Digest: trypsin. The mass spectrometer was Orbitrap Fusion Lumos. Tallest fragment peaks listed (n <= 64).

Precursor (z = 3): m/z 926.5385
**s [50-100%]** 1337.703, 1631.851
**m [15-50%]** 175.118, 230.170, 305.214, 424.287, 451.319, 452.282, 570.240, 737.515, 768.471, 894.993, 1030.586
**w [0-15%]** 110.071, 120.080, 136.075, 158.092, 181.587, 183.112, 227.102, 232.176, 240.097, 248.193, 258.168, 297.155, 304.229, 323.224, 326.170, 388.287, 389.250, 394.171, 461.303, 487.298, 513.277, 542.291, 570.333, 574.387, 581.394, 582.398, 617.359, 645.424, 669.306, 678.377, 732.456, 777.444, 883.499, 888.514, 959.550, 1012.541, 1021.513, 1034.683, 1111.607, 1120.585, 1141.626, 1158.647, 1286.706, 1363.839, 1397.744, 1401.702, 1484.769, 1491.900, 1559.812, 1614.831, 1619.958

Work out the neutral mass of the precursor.
The m/z less the proton mass (1.00728), all multiplied by 3, is 2776.594 Da.

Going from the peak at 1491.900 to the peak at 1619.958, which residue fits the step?
The separation is 128.058, consistent with glutamine (Q) at residue mass 128.059.

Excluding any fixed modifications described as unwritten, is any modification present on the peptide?
Yes, this peptide has a TMTpro tag on the N-terminus and a TMTpro tag on K1.

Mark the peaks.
[(158.092, "y1-NH3"), (175.118, "y1"), (305.214, "intact tag"), (389.250, "y3"), (461.303, "b3 2+"), (574.387, "b5 2+"), (617.359, "y5"), (737.515, "b1"), (888.514, "y8"), (959.550, "y9"), (1012.541, "y19-NH3 2+"), (1030.586, "y10"), (1034.683, "b4"), (1141.626, "y11-NH3"), (1158.647, "y11"), (1286.706, "y12"), (1363.839, "b7"), (1397.744, "y13-NH3"), (1491.900, "b8"), (1619.958, "b9")]

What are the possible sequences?
(+304.21)-K(+304.21)PSLLSEQQQAASALVETIR, 0.99